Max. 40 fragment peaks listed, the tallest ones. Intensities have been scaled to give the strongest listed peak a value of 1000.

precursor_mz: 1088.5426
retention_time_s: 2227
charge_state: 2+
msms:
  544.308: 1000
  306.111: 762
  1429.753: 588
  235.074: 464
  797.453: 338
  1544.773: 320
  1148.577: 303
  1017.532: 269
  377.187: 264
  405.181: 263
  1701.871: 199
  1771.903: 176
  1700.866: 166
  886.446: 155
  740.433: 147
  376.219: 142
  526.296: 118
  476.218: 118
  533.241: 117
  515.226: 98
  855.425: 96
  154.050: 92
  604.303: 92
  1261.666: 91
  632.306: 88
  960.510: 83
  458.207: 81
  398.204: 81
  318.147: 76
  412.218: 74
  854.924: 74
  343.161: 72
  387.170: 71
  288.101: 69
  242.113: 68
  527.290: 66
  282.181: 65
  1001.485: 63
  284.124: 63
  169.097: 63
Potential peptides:
- SM[Oxidation]AVAGVDPAIMGYGPVPATQK: 0.99
Modified residues: oxidation on M2 | Formula: C95H154N24O30S2 | Monoisotopic mass: 2175.0704 Da | Precursor mass error: +0.1 ppm | Backbone bonds with an ion: 15 of 21 | Measured neutral mass: 2175.071 Da | Residues whose order the peaks leave open: S1-M2, P9-A10, P16-V17, P18-A19, T20-K22
Peaks accounted for:
y_5: 544.308
b_3: 306.111
y_14: 1429.753
b_2: 235.074
y_8: 797.453
y_15: 1544.773
y_11: 1148.577
y_10: 1017.532
a_4: 377.187
b_4: 405.181
y_17 iso1: 1701.871
y_18: 1771.903
y_17: 1700.866
y_18^2: 886.446
y_7: 740.433
y_3: 376.219
y_5-H2O: 526.296
b_5: 476.218
b_6: 533.241
b_6-H2O: 515.226
y_12: 1261.666
b_7: 632.306
y_9: 960.510
b_5-H2O: 458.207
int PATQ: 398.204
int M[Oxidation]AV: 318.147
b_5-CH4SO: 412.218
int AGVD: 343.161
b_4-H2O: 387.170
b_3-H2O: 288.101
b_3-CH4SO: 242.113
int PAI: 282.181
int DPA: 284.124
int PA: 169.097

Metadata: The proteins underwent trypsin digestion. The instrument used was Q Exactive.